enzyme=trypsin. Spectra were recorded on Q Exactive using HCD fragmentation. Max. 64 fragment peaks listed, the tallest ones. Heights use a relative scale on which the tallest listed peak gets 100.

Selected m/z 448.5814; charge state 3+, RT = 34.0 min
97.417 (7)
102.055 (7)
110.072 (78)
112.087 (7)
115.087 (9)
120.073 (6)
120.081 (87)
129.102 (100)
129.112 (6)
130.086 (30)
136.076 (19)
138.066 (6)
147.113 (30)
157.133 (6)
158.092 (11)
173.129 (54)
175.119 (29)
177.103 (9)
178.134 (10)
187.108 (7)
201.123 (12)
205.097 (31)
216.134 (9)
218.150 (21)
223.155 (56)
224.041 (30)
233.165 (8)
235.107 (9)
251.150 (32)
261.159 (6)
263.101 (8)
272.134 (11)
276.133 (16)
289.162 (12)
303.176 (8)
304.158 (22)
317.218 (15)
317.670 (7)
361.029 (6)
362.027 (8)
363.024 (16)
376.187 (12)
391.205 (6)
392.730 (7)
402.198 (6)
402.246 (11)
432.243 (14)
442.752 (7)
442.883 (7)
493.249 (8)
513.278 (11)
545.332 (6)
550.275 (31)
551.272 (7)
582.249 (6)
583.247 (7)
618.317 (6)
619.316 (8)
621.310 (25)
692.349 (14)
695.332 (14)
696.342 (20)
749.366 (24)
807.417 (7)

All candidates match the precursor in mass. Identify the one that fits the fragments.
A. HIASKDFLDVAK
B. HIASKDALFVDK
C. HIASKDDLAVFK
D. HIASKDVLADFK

A, peptide HIASKDFLDVAK. Ion matches (b and y): 7 for A, 3 for B, 3 for C and 3 for D.

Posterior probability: 99%
Annotated peaks: y1 +K (147.113) | y2 +A (218.150) | y3 +V (317.218) | y4 +D (432.243) | y5 +L (545.332) | y7 +DF (807.417) | b2 +HI (251.150) | y1-H2O (129.102) | y1-NH3 (130.086) | y2-NH3 (201.123) | b4-H2O (391.205) | b6-H2O++ (317.670) | a2 (223.155) | internal DFL (376.187) | internal ASKD (402.198) | Imm-H (110.072) | Imm-F (120.081)